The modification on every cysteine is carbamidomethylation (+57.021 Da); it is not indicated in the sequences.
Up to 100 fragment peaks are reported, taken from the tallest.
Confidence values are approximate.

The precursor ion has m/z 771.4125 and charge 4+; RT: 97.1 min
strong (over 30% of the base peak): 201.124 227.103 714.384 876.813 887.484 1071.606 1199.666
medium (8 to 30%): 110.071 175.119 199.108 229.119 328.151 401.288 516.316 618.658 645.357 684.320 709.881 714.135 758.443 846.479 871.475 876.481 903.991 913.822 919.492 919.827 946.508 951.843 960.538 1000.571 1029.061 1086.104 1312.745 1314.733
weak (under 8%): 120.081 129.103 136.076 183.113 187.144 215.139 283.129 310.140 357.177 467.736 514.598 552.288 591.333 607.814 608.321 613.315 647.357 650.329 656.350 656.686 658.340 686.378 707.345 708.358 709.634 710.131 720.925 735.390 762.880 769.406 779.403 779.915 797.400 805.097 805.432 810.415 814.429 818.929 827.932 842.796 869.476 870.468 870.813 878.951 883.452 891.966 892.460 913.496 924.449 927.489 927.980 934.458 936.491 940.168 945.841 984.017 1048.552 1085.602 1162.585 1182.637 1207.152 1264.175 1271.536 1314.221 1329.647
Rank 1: DLPETLNELHLDHNKIQAIELEDLLR as its M+1 isotope - 0.70; else DLPETLDELHLDHNKIQAIELEDLLR - 0.20
More than one peptide fits the precursor and some of the fragments.
Neutral mass: 3081.621 Da (M+1 peak)
Peak assignments (first sequence):
* 175.119 = y1 +R
* 401.288 = y3 +LL
* 516.316 = y4 +D
* 645.357 = y5 +E
* 758.443 = y6 +L
* 887.484 = y7 +E
* 1000.571 = y8 +I
* 1071.606 = y9 +A
* 1199.666 = y10 +Q
* 1312.745 = y11 +I
* 720.925 = y12++ +K
* 846.479 = y14++ +HN
* 903.991 = y15++ +D
* 960.538 = y16++ +L
* 1029.061 = y17++ +H
* 686.378 = y17+++
* 1085.602 = y18++ +L
* 1207.152 = y20++ +NE
* 805.097 = y20+++
* 842.796 = y21+++ +L
* 1314.221 = y22++ +T
* 876.481 = y22+++
* 919.492 = y23+++ +E
* 951.843 = y24+++ +P
* 714.135 = y24++++
* 229.119 = b2 +DL
* 1162.585 = b10
* 869.476 = y7-H2O
* 1182.637 = y10-NH3
* 591.333 = y10-H2O++
* 201.124 = a2
* 187.144 = internal-TL-CO
* 199.108 = internal-PE-CO
* 215.139 = internal-TL
* 227.103 = internal-PE
* 310.140 = internal-PET-H2O
* 328.151 = internal-PET
* 357.177 = internal-LNE
* 684.320 = internal-PETLNE
* 110.071 = imm. H
* 714.384 = y24++++ 13C
* 805.432 = y20+++ 13C
* 876.813 = y22+++ 13C
* 919.827 = y23+++ 13C
* 1086.104 = y18++ 13C
* 1314.733 = y22++ 13C

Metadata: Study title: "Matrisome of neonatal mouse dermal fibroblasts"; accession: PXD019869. The material is from Mus musculus. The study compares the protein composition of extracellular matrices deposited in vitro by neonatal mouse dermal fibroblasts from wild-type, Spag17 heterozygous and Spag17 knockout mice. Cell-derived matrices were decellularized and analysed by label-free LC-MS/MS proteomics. Recorded for this sample: material: extracellular matrix deposited by neonatal dermal fibroblasts; genotype: wild type; extract: decellularized matrix, urea solubilized, deglycosylated, Lys-C/trypsin digest. Digestion enzyme: trypsin. The instrument in this experiment was LTQ Orbitrap Velos.